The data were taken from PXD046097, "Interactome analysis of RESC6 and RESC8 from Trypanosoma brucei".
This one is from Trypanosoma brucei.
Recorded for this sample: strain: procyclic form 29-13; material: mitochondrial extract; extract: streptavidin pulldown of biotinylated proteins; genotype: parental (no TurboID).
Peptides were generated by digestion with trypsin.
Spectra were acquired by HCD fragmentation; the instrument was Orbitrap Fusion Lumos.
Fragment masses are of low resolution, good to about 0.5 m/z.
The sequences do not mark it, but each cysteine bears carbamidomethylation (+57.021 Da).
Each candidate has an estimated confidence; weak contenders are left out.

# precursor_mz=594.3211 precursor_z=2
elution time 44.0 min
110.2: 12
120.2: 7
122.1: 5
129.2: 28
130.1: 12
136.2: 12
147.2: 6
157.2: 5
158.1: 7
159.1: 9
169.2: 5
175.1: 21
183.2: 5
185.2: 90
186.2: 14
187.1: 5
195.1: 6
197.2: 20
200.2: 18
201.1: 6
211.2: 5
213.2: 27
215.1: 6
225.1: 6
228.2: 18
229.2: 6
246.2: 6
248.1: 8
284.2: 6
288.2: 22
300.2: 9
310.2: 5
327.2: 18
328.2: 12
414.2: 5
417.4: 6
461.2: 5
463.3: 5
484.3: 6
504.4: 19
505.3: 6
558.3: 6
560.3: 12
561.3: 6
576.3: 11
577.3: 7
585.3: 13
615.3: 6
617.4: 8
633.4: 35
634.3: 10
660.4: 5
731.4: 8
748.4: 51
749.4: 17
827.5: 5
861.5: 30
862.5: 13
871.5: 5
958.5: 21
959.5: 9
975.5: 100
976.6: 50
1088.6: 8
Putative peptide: VINLDESELR [confident]
Mods: none
Formula: C50H86N14O19
Precursor mass error: +7.0 ppm
Matched intensity: 65%
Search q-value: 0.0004
Protein match: Amidinotransferase (Tb04.2L9.440, Q581V1)
Protein positions: 266-275
Taxon: Trypanosoma brucei
Precursor neutral mass: 1186.628 Da
What each peak is: y8 = 975.5, a2 = 185.2, y6 = 748.4, y8 iso1 = 976.6, y5 = 633.4, y7 = 861.5, b2 = 213.2, y2 = 288.2, y1 = 175.1, y8-NH3 = 958.5, y4 = 504.4, b3 = 327.2, y6 iso1 = 749.4, precursor-H2O²⁺ = 585.3, y7 iso1 = 862.5, y5 iso1 = 634.3, y8-NH3 iso1 = 959.5, y9 = 1088.6, y6-NH3 = 731.4, y1-NH3 = 158.1, y5-H2O = 615.3, b2-H2O = 195.1, y3 = 417.4, y4 iso1 = 505.3, y1-H2O = 157.2, b3-NH3 = 310.2